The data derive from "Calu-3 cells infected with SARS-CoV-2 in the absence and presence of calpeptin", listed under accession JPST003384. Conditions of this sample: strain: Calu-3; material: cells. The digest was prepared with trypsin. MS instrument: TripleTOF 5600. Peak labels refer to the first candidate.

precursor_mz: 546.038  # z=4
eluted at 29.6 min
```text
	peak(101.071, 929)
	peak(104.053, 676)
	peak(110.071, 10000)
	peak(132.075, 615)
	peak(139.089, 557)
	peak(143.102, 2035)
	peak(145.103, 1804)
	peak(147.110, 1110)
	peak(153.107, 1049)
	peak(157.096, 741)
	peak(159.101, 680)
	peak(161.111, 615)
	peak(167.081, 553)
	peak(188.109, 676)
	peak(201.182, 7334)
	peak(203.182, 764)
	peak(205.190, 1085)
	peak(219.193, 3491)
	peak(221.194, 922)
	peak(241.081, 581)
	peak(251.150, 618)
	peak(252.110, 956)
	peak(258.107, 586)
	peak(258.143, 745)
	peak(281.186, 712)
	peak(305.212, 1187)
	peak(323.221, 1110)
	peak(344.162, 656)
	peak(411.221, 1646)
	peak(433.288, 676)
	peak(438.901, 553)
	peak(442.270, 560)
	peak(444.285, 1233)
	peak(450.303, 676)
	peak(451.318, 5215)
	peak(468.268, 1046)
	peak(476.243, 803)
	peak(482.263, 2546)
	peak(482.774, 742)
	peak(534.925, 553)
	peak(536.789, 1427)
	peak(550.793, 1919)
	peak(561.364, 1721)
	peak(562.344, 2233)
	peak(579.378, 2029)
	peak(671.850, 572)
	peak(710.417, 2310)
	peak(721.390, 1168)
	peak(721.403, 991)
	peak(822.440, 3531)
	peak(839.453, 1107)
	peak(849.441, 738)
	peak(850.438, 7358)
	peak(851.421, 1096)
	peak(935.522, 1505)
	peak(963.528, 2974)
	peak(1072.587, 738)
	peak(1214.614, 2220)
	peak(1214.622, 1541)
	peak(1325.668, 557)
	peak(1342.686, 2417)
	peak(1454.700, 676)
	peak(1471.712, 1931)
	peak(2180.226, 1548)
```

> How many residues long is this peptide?
A total of 12 residues.

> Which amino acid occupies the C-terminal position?
Lysine (K)

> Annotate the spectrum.
101.071 [Q immonium], 104.053 [M immonium], 110.071 [H immonium], 251.150 [int(LH)], 252.110 [int(HN)], 258.107 [int(QE)], 305.212 [intact tag], 411.221 [y4-H2O 2+], 451.318 [y1], 482.263 [b5 2+], 534.925 [b10 3+], 550.793 [b6 2+], 561.364 [y2-H2O], 562.344 [y2-NH3], 579.378 [y2], 671.850 [b8 2+], 710.417 [y3], 721.403 [b3], 822.440 [y4-NH3], 839.453 [y4], 850.438 [b4], 935.522 [a5], 963.528 [b5], 1214.622 [b7], 1325.668 [b8-NH3], 1342.686 [b8], 1454.700 [b9-NH3], 1471.712 [b9]

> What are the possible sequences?
(+304.21)-RMEELHNQEMQK(+304.21) (confidence 0.99)

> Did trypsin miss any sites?
The chain stayed uncut after R1, which makes 1.

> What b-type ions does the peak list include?
b3, b4, b5, b6, b7, b8, b9 and b10.